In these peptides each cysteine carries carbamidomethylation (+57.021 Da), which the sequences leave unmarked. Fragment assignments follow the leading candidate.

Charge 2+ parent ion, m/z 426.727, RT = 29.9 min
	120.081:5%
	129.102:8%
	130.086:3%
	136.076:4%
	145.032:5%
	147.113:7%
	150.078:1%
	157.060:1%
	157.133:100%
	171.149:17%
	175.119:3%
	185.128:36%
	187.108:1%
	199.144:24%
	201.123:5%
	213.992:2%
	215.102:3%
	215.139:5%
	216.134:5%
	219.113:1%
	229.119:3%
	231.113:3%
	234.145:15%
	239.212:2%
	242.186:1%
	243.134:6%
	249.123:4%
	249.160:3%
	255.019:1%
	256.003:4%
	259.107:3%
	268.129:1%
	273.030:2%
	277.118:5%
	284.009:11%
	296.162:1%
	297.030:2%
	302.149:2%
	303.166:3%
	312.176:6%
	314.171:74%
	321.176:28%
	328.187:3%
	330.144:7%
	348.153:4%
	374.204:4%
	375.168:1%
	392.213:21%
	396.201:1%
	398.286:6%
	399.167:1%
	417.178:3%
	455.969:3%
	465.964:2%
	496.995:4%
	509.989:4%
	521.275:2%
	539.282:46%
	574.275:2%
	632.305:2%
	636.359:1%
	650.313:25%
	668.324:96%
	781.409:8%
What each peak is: {"120.08": "imm(F)", "129.10": "y1-H2O", "130.09": "y1-NH3", "147.11": "y1", "157.13": "a2", "185.13": "b2", "215.14": "internal LE-CO", "216.13": "y2-H2O", "219.11": "internal FA", "234.15": "y2", "243.13": "internal LE", "249.12": "internal EF-CO", "259.11": "internal EF-H2O", "277.12": "internal EF", "296.16": "b3-H2O", "303.17": "y3-H2O", "314.17": "b3", "321.18": "y3", "330.14": "internal EFA-H2O", "348.15": "internal EFA", "374.20": "y4-H2O", "392.21": "y4", "521.28": "y5-H2O", "539.28": "y5", "650.31": "y6-H2O", "668.32": "y6", "781.41": "y7"}
Candidate: ALEFASSK
Confidence: 99%
Explained intensity: 78%; Cleavages seen: 7 of 7; Protein: Ubiquitin carboxyl-terminal hydrolase 25 (USP25, Q9UHP3); Residues: 455-462; Measured neutral mass: 851.439 Da; Residues whose order the peaks leave open: none

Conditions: Sample from Homo sapiens. The fragments were produced by HCD.